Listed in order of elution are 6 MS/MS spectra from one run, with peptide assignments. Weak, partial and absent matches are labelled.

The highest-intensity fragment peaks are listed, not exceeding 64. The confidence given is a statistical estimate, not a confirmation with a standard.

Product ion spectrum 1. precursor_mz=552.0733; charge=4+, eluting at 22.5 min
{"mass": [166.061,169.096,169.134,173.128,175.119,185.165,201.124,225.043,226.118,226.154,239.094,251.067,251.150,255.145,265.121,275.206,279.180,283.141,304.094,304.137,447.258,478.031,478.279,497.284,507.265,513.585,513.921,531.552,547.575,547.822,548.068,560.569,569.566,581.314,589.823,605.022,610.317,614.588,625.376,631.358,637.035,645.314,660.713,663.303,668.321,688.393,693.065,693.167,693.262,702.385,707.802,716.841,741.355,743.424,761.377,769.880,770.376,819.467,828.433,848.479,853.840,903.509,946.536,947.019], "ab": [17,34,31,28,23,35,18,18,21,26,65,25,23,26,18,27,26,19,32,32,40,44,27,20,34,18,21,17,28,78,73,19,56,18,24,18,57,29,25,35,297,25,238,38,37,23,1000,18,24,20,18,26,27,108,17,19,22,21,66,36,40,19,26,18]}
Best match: KPAPVARPPLPPRPAYPQPR
Conf.: 90%
PTMs: none
Peak annotations:
169.096 internal-PA
175.119 y1
226.118 internal-PQ
226.154 b2
255.145 y2-NH3
279.180 b3-H2O
478.031 y17(4+)
478.279 y17(4+) 13C
497.284 y4
547.575 p-H2O(4+)
547.822 p-NH3(4+)
548.068 p-NH3(4+) 13C
581.314 y10-NH3(2+)
589.823 y10(2+)
637.035 y17(3+)
660.713 y18(3+)
693.065 y19(3+)
743.424 y13(2+)
828.433 y7
848.479 y15-NH3(2+)
946.536 y17-NH3(2+)

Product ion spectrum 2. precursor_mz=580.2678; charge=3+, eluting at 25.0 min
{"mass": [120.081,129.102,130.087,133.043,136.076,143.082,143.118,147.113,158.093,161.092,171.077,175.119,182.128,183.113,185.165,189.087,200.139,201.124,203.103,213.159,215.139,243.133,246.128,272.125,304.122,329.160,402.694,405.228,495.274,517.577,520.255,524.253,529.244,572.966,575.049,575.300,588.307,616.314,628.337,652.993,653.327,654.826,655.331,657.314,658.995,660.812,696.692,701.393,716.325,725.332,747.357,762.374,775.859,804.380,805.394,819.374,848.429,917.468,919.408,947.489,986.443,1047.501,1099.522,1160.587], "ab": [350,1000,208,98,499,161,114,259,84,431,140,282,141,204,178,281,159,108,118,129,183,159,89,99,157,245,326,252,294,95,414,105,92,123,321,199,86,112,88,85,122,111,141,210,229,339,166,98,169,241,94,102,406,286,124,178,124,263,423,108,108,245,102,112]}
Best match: TSTEC[+57.0215]LKDFHDMVR
Conf.: 99%
PTMs: carbamidomethylation on C5
Peak annotations:
120.081 immonium F
133.043 immonium C(cam)
158.093 y1-NH3
161.092 a2
171.077 b2-H2O
175.119 y1
189.087 b2
272.125 b3-H2O
329.160 y5(2+)
402.694 y6(2+)
405.228 y3
517.577 y12(3+)
520.255 y4
524.253 y8(2+)
657.314 y5
660.812 y10(2+)
716.325 y11-H2O(2+)
725.332 y11(2+)
775.859 y12(2+)
804.380 y6
819.374 y13(2+)
919.408 y7
1047.501 y8
1160.587 y9

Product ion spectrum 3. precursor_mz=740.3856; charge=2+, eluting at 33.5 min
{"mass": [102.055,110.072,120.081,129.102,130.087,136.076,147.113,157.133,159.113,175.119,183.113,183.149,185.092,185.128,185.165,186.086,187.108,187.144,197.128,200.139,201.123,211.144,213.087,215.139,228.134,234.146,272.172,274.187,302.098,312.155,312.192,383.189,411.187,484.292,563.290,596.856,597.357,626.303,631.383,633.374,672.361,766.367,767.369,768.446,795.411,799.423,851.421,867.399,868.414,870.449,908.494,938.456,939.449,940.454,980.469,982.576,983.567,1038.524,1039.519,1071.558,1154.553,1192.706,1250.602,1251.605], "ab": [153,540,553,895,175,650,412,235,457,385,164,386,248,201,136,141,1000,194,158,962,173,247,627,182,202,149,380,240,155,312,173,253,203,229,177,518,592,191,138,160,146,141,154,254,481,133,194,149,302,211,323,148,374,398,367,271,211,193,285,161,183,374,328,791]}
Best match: LATTIEAIDYDVR
Conf.: 80%
Peak annotations:
102.055 immonium E
136.076 immonium Y
157.133 a2
175.119 y1
185.128 b2
274.187 y2
851.421 y7
980.469 y8

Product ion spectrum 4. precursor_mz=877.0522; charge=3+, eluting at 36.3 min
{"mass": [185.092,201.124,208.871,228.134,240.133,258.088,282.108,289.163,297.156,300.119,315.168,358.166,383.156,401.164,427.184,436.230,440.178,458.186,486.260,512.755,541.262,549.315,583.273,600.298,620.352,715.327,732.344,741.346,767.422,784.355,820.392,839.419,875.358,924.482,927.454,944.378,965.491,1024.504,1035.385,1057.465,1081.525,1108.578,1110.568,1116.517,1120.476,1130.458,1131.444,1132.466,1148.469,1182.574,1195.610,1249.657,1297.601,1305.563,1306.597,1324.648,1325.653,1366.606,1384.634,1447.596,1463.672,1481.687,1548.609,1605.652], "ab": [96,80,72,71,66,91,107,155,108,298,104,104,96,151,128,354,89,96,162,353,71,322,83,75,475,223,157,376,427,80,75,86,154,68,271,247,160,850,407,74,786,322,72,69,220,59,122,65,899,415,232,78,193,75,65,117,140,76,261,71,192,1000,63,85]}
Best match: KEEVNDC[+57.0215]C[+57.0215]LPSDTGPC[+57.0215]FALFNR
Conf.: 99%
PTMs: carbamidomethylation on C7, carbamidomethylation on C8 and carbamidomethylation on C16
Peak annotations:
185.092 b3-H2O(2+)
240.133 b2-H2O
282.108 internal-PSD-H2O
289.163 y2
300.119 internal-PSD
358.166 b6(2+)
401.164 internal-PSDT
436.230 y3
458.186 internal-EVND
486.260 b4
512.755 y8(2+)
541.262 y9(2+)
549.315 y4
583.273 b5-NH3
600.298 b5
620.352 y5
715.327 b6
732.344 y13-H2O(2+)
741.346 y13(2+)
767.422 y6
875.358 b7
927.454 y7
1024.504 y8
1035.385 b8
1081.525 y9
1120.476 a9
1130.458 b9-H2O
1131.444 b9-NH3
1148.469 b9
1182.574 y10
1297.601 y11
1384.634 y12
1447.596 b12
1463.672 y13-H2O
1481.687 y13
1605.652 b14
Another precursor seems to contribute: INSLESPSPVYSFVGR, 2+, precursor 876.45. Ions: b2 228.134, b3 315.168, y10 1108.578, y11 1195.610, y12 1324.648

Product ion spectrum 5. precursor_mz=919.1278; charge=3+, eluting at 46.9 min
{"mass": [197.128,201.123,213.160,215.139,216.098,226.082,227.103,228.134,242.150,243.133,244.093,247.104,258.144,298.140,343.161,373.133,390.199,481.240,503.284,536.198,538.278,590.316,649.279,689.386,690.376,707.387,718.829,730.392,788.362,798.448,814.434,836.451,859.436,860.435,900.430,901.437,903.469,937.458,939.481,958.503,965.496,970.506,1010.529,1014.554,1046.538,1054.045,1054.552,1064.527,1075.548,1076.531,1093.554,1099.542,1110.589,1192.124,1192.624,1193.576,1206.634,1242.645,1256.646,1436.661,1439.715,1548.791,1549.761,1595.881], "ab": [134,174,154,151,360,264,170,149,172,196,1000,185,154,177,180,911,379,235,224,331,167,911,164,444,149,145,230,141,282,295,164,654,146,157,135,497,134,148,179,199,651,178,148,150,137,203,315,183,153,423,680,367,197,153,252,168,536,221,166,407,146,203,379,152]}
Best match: NEEYLSTLEKNDIIQEFVSLNEK
Conf.: 99%
PTMs: none
Peak annotations:
197.128 internal-TL-H2O
201.123 internal-LS
215.139 internal-TL
216.098 a2
226.082 b2-H2O
228.134 internal-LN
242.150 internal-IQ
243.133 internal-LE
244.093 b2
258.144 y2-H2O
343.161 internal-NDI
373.133 b3
390.199 y3
503.284 y4
536.198 b4
538.278 y9-H2O(2+)
590.316 y5
649.279 b5
689.386 y6
718.829 b12(2+)
836.451 y7
903.469 y15(2+)
965.496 y8
1010.529 y17(2+)
1054.045 y18(2+)
1054.552 y18(2+) 13C
1075.548 y9-H2O
1076.531 y9-NH3
1093.554 y9
1110.589 y19(2+)
1192.124 y20(2+)
1192.624 y20(2+) 13C
1206.634 y10
1256.646 y21(2+)
1436.661 b12
1548.791 y13
1549.761 b13

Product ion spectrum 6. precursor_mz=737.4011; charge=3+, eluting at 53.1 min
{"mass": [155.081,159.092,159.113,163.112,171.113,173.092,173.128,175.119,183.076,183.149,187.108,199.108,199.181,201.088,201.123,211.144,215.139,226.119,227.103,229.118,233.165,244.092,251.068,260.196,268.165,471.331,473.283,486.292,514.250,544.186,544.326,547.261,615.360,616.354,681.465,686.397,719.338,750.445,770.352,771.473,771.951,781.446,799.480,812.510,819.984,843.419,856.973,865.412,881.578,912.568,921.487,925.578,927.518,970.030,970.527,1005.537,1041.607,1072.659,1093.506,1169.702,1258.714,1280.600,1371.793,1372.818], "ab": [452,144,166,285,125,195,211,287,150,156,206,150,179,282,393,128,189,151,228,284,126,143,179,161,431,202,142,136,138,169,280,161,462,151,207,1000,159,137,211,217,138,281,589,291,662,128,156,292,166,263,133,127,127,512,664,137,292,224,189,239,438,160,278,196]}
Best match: EAAPEDSDLLKELLAAAQAVR
Conf.: 90%
PTMs: none
Peak annotations:
173.092 a2
175.119 y1
183.076 b2-H2O
201.088 b2
473.283 y4
544.186 internal-PEDSD
544.326 y5
615.360 y6
686.397 y7
799.480 y8
856.973 y16(2+)
912.568 y9
970.030 y18(2+)
970.527 y18(2+) 13C
1005.537 y19(2+)
1041.607 y10
1169.702 y11
1280.600 b12-H2O

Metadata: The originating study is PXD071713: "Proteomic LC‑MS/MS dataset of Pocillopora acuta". The sample originates from Pocillopora acuta. Digest: trypsin. For these measurements the instrument was Q Exactive HF and fragmentation was done by HCD.